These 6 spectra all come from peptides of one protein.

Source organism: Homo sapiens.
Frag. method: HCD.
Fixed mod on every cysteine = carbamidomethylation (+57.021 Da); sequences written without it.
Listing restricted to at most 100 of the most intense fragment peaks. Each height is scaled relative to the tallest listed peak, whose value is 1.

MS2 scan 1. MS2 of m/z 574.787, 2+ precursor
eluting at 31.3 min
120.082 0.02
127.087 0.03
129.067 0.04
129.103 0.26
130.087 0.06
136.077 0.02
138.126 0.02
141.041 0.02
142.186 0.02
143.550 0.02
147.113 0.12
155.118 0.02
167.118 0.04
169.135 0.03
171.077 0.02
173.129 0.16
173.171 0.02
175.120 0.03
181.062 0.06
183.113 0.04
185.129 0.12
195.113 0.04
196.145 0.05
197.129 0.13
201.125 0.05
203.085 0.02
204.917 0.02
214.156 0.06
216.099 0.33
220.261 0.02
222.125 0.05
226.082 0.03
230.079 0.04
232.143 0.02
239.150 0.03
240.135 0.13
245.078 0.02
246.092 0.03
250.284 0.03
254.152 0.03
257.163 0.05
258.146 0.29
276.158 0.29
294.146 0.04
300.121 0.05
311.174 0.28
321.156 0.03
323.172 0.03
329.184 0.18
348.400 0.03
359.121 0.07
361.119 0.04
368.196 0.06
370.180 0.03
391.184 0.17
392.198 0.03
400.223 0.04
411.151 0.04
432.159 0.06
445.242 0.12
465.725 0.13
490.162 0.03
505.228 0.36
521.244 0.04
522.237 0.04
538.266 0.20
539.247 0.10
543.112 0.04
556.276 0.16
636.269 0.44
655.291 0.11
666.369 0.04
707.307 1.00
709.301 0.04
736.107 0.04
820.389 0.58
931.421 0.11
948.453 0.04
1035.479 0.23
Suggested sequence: ISQIAMNDEK
Estimated confidence: 0.99
Alternatives: none
Fragment assignments:
mz,ion
129.103,y1-H2O
130.087,y1-NH3
147.113,y1
173.129,a2
183.113,b2-H2O
185.129,internal IA
201.125,b2
203.085,internal AM
216.099,internal SQ
230.079,internal ND
245.078,internal DE
246.092,internal MN
258.146,y2-H2O
276.158,y2
311.174,b3-H2O
329.184,b3
359.121,internal NDE
361.119,internal MND
391.184,y3
400.223,internal SQIA
432.159,internal AMND
465.725,y8-H2O++
490.162,internal MNDE
505.228,y4
636.269,y5
707.307,y6
820.389,y7
931.421,y8-NH3
948.453,y8
1035.479,y9

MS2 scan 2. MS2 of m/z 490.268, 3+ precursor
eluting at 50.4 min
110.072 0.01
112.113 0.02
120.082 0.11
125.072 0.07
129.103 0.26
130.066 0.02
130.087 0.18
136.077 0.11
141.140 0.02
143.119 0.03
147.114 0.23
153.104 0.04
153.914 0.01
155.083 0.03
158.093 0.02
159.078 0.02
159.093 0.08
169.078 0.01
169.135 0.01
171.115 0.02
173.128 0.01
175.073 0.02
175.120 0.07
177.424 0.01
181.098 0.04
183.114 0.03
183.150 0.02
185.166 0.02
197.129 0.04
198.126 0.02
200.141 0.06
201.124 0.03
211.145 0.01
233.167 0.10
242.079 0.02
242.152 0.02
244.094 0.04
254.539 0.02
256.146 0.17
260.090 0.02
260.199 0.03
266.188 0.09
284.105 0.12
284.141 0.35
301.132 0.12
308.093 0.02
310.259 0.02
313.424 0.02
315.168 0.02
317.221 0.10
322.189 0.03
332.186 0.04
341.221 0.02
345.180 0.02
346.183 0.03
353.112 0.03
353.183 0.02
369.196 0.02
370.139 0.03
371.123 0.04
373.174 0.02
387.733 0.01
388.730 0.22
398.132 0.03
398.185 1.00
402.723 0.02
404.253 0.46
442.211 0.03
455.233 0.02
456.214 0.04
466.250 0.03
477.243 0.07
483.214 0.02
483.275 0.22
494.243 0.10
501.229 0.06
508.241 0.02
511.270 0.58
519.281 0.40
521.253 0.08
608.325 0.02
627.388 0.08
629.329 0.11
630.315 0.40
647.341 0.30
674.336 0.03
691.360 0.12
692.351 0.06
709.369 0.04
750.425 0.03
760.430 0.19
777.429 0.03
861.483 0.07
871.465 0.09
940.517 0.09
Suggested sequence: PWNLPTLQDSGIK
Estimated confidence: 0.99
Alternatives: none
Fragment assignments:
mz,ion
129.103,y1-H2O
130.087,y1-NH3
143.119,internal GI-CO
147.114,y1
159.093,immonium W
171.115,internal GI
183.150,internal LP-CO
211.145,internal LP
242.079,internal DSG-H2O
242.152,internal LQ
244.094,internal QD
256.146,a2
260.090,internal DSG
260.199,y2
284.141,b2
301.132,internal WN
315.168,y6-H2O++
317.221,y3
373.174,internal DSGI
398.185,b3
404.253,y4
483.275,a4
494.243,b4-NH3
511.270,b4
519.281,y5
608.325,b5
629.329,y6-H2O
630.315,y6-NH3
647.341,y6
691.360,b6-H2O
692.351,b6-NH3
709.369,b6
760.430,y7
940.517,y9-H2O

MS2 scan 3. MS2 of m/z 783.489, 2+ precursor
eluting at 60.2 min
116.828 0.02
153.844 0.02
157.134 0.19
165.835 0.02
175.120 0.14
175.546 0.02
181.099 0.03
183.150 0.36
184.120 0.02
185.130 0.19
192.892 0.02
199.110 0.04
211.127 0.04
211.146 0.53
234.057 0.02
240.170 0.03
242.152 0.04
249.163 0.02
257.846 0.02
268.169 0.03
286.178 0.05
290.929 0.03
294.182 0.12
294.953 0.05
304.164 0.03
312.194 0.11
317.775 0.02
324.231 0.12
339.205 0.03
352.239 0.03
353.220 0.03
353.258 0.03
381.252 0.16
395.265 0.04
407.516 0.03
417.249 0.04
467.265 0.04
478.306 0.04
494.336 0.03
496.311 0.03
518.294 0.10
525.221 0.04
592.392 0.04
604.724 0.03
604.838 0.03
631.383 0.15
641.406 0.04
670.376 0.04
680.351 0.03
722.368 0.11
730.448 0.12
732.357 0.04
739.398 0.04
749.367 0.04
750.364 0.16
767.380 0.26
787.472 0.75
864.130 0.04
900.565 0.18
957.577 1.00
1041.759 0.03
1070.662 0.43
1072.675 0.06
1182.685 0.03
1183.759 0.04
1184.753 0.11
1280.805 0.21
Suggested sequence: ALTPLIGIGVITIER
Estimated confidence: 0.99
Alternatives: none
Fragment assignments:
mz,ion
157.134,a2
175.120,y1
181.099,internal TP-H2O
183.150,internal PL-CO
185.130,b2
199.110,internal TP
211.146,internal PL
268.169,b3-H2O
286.178,b3
294.182,internal LTP-H2O
304.164,y2
312.194,internal LTP
324.231,internal PLI
381.252,internal PLIG
417.249,y3
478.306,b5-H2O
494.336,internal PLIGI
496.311,b5
518.294,y4
631.383,y5
730.448,y6
787.472,y7
900.565,y8
957.577,y9
1070.662,y10
1183.759,y11
1280.805,y12

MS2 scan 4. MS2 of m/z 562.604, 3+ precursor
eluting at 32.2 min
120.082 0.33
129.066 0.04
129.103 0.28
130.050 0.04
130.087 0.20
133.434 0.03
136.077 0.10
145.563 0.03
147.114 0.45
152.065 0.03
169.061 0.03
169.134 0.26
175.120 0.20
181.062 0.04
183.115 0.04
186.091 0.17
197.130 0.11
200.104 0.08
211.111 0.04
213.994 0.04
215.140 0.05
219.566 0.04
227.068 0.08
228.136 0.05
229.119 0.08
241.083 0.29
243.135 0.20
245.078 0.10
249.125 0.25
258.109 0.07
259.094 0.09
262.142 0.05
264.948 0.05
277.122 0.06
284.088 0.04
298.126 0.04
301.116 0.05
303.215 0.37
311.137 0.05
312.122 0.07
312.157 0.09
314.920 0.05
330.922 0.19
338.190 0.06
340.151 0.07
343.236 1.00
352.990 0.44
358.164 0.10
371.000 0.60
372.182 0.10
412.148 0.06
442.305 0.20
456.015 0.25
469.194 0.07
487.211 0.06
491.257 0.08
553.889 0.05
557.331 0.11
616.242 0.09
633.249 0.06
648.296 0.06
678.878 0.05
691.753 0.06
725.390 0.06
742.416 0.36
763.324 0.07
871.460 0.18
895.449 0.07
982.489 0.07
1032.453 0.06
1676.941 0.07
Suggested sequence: EDLEEAQEGQDVPVK
Estimated confidence: 0.99
Alternatives: none
Fragment assignments:
mz,ion
129.103,y1-H2O
130.087,y1-NH3
147.114,y1
227.068,b2-H2O
245.078,b2
301.116,internal GQD
312.157,internal DVP
340.151,b3-H2O
343.236,y3
358.164,b3
372.182,internal LEE
442.305,y4
469.194,b4-H2O
487.211,b4
491.257,y9-H2O++
557.331,y5
616.242,b5
725.390,y7-NH3
742.416,y7
871.460,y8
982.489,y9-NH3

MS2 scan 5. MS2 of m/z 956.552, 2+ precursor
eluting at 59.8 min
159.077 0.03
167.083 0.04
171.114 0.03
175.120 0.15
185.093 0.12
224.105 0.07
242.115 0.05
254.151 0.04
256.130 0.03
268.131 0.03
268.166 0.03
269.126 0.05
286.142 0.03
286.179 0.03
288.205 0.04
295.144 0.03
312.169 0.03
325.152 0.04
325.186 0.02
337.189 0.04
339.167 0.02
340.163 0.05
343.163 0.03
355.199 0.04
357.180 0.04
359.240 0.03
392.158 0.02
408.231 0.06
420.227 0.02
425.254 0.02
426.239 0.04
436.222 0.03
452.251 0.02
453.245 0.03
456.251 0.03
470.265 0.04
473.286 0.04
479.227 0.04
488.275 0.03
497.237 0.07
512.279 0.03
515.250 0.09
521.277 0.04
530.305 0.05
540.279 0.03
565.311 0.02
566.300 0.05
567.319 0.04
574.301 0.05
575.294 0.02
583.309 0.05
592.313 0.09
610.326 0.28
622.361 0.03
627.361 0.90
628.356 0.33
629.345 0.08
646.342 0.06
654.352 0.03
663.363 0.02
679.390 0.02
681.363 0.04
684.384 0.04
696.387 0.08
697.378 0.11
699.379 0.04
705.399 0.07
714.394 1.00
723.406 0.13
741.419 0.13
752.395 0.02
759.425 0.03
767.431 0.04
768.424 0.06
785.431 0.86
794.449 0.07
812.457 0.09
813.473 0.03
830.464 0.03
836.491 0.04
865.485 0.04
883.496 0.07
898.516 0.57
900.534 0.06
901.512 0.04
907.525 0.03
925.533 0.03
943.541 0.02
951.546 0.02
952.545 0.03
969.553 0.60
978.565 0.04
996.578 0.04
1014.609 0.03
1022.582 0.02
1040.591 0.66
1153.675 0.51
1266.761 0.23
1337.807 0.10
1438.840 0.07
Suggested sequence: IGTTTTAILAALASPGNALR
Estimated confidence: 0.99
Alternatives: none
Fragment assignments:
mz,ion
159.077,internal GT
167.083,internal SP-H2O
171.114,b2
175.120,y1
185.093,internal SP
224.105,internal SPG-H2O
242.115,internal SPG
254.151,b3-H2O
256.130,internal ASP
268.166,internal TAI-H2O
269.126,internal PGN
286.179,internal TAI
288.205,y2
340.163,internal PGNA
355.199,b4-H2O
359.240,y3
453.245,internal PGNAL
456.251,b5-H2O
473.286,y4
530.305,y5
627.361,y6
646.342,b7
696.387,y7-H2O
714.394,y7
741.419,b8-H2O
759.425,b8
785.431,y8
812.457,y17-NH3++
898.516,y9
925.533,b10-H2O
951.546,y10-H2O
969.553,y10
996.578,b11-H2O
1022.582,y11-H2O
1040.591,y11
1153.675,y12
1266.761,y13
1337.807,y14
1438.840,y15

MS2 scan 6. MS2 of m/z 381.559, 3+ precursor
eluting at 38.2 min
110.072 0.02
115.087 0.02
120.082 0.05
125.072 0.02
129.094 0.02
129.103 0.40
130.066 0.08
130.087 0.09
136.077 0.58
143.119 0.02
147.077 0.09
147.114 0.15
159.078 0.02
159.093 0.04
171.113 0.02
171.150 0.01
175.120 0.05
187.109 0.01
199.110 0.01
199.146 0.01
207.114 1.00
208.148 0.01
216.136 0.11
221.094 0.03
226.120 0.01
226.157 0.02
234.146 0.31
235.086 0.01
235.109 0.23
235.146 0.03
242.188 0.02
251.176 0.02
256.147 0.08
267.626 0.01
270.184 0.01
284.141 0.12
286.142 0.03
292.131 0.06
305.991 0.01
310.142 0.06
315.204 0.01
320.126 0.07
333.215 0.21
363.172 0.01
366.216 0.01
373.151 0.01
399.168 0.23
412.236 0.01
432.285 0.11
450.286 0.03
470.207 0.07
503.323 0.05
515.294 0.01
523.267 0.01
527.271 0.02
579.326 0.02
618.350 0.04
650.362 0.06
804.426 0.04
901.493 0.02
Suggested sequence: LKPWDAVVSK
Estimated confidence: 0.99
Alternatives: none
Fragment assignments:
mz,ion
129.103,y1-H2O
130.087,y1-NH3
147.114,y1
159.093,immonium W
216.136,y2-H2O
234.146,y2
242.188,b2
270.184,internal AVV
286.142,internal DAV
315.204,y3-H2O
333.215,y3
373.151,internal WDA
399.168,internal PWD
412.236,internal KPW
432.285,y4
470.207,internal PWDA
503.323,y5
515.294,y9++
618.350,y6
804.426,y7

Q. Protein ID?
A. Sodium-dependent phosphate transport protein 2B (SLC34A2, O95436).

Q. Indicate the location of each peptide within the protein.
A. PWNLPTLQDSGIK (69-81), ISQIAMNDEK (283-292), ALTPLIGIGVITIER (439-453), IGTTTTAILAALASPGNALR (463-482), LKPWDAVVSK (600-609), EDLEEAQEGQDVPVK (646-660).

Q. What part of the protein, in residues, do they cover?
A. A total of 83 of 690 residues (12%).